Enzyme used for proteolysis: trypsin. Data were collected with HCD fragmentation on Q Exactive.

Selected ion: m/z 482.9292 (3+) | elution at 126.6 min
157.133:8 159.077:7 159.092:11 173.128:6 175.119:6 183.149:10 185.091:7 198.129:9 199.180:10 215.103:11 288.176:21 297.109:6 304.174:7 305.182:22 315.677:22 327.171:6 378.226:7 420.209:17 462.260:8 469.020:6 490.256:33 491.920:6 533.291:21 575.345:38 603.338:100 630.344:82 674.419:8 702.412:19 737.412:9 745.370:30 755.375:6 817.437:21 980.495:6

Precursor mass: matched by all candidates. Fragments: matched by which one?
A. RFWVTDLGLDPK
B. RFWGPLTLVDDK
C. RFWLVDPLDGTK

C fits best.

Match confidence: 99%
Labelled peaks: 159.077 int GT; 159.092 imm W; 215.103 int VD; 304.174 b2; 305.182 y3; 315.677 y6++; 420.209 y4; 462.260 a3; 490.256 b3; 533.291 y5; 575.345 a4; 603.338 b4; 630.344 y6; 702.412 b5; 745.370 y7; 817.437 b6